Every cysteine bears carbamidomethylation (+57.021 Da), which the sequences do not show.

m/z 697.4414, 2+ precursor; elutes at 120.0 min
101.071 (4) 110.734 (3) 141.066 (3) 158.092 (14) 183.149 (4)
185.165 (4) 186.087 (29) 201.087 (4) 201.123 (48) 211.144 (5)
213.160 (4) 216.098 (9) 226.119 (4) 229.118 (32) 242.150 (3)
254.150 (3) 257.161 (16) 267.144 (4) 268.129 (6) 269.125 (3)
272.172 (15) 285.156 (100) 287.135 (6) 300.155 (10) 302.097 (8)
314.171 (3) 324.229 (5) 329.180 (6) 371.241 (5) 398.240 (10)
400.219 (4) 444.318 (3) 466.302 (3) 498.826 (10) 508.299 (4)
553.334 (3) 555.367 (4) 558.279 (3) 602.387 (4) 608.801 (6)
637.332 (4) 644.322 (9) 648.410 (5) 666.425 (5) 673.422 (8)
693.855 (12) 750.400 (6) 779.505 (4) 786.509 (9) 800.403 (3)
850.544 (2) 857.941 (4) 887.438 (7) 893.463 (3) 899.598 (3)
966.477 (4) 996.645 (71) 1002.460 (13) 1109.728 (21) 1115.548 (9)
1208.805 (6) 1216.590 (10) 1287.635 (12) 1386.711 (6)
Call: NAVLPILAASLLAK, 99%
Mods: none | Calculated mass: 1392.8704 Da | Precursor error: -1.6 ppm | Intensity explained: 61% | Bond coverage: 8 of 13 | Protein: UDP-N-acetylglucosamine 1-carboxyvinyltransferase (murA, A0A3Q8CYQ5)
Explained peaks: a2 = 158.09; int. LP-CO = 183.15; int. VL-CO = 185.17; b2 = 186.09; y2-NH3 = 201.12; int. LP = 211.14; int. VL = 213.16; a3 = 257.16; b3-H2O = 267.14; b3-NH3 = 268.13; b3 = 285.16; int. LPI = 324.23; b4 = 398.24; y4 = 444.32; int. PILAA = 466.30; y10²⁺ = 498.83; int. PILAAS = 553.33; y11²⁺ = 555.37; y6 = 602.39; y7 = 673.42; y8 = 786.51; y9 = 899.60; y10 = 996.65; y11 = 1109.73; y12 = 1208.81

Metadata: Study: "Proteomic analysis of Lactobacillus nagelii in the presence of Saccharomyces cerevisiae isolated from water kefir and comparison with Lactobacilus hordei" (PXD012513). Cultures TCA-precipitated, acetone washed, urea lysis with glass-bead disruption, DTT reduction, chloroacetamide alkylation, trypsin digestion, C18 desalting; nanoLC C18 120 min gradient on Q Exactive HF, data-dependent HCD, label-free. The sample was digested using trypsin. Instrument: Q Exactive HF, HCD.